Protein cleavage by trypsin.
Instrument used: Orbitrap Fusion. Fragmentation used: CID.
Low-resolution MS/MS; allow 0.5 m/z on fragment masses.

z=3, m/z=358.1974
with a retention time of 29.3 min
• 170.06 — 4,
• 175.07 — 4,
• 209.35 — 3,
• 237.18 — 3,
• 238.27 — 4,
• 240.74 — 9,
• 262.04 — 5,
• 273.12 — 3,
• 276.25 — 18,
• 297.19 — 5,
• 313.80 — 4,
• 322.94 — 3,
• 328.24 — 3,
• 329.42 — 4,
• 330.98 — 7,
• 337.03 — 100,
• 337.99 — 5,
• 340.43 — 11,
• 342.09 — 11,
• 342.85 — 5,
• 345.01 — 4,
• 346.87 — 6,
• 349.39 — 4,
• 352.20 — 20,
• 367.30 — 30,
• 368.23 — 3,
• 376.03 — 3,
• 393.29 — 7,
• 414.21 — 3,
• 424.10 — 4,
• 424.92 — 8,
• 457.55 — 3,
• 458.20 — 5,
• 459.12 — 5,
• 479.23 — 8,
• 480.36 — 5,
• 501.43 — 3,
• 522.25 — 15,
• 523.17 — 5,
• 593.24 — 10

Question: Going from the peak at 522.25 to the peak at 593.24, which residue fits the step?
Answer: Measured gap 70.99 versus residue mass 71.04: a match to alanine (A).

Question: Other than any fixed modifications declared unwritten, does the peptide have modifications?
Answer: Yep: a TMT 6/10/11-plex tag on the N-terminus and oxidation on M5.

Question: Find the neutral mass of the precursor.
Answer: It comes to 1071.570 Da, via (m/z − 1.00728) × 3.

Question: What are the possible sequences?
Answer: [+229.1629]-HLAAM[+15.9949]ER (good, 90%)

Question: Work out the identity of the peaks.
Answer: 175.07 is y1, 240.74 is b2^2+, 276.25 is b3^2+, 297.19 is y5^2+, 352.20 is precursor-H2O^3+, 367.30 is b1, 368.23 is b1 isotope, 522.25 is y4, 523.17 is y4 isotope, 593.24 is y5